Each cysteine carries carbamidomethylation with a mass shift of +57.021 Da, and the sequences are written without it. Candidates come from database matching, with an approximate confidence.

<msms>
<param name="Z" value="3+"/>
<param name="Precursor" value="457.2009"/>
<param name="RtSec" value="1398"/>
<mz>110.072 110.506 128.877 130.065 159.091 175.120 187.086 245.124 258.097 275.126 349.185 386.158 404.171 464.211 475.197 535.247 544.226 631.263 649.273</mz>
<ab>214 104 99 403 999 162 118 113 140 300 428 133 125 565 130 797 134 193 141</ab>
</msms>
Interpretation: HHEASSWADSSR
Confidence: 0.99
Elemental formula: C56H80N20O21; Monoisotopic mass: 1368.5807 Da; Precursor error: +0.1 ppm; Explained intensity: 81%; Bond coverage: 7 of 11; From protein: Filaggrin (FLG, P20930); Location: 2210-2221; Species: Homo sapiens; Residues whose order the peaks leave open: A4-S6
Fragment ions:
m/z 175.120: y1
m/z 349.185: y3
m/z 464.211: y4
m/z 535.247: y5
m/z 275.126: b2
m/z 404.171: b3
m/z 649.273: b6
m/z 245.124: y2-NH3
m/z 386.158: b3-H2O
m/z 544.226: b5-H2O
m/z 631.263: b6-H2O
m/z 110.072: immonium H
m/z 159.091: immonium W

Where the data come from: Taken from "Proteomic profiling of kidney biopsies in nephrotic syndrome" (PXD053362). The sample originates from Homo sapiens. Recorded for this sample: material: laser-microdissected kidney biopsy tissue (FFPE); clinical group: idiopathic nephrotic syndrome. Digest: trypsin. Fragmentation was carried out by HCD, with Orbitrap Exploris 480 as the instrument.